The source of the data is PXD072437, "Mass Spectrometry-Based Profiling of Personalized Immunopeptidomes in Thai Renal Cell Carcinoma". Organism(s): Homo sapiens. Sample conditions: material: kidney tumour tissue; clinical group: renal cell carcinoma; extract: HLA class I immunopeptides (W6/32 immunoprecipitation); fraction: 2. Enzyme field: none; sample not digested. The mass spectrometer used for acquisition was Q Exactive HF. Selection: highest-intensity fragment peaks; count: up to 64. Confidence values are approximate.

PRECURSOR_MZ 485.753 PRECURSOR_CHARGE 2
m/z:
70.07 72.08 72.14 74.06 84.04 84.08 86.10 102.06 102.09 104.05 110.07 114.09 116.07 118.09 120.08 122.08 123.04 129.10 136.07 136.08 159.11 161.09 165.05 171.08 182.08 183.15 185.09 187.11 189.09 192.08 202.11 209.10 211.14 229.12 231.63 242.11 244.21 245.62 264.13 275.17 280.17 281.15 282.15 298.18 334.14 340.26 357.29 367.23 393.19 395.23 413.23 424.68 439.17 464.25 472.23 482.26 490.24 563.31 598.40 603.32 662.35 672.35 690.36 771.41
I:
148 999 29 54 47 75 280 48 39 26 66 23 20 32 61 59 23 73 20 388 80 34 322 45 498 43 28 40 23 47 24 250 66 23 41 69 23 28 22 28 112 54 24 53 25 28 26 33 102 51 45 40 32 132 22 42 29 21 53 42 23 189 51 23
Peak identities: 182.08: y1; 281.15: y2; 209.10: b2; 393.19: b4; 490.24: b5; 245.62: b5^2+; 603.32: b6; 690.36: b7; 472.23: b5-18; 672.35: b7-18; 771.41: b8-18; 159.11: SV-28 internal; 183.15: PL-28 internal; 185.09: PS internal; 187.11: SV internal; 211.14: PL internal; 264.13: PSP-18 internal; 280.17: SPL-18 internal; 282.15: PSP internal; 298.18: SPL internal; 395.23: PSPL internal; 482.26: PSPLS internal; 70.07: imm. P; 72.08: imm. V; 86.10: imm. L/I; 110.07: imm. H; 136.08: imm. Y
Potential peptides:
1. AHPSPLSVY, probability 0.99
Mods: none
Molecular formula: C45H67N11O13
Theoretical neutral mass: 969.4920 Da
Bond coverage: 6 of 8
Source protein: Uracil-DNA glycosylase (UNG, P13051)
Protein positions: 276-284
Organism: Homo sapiens
Measured neutral mass: 969.491 Da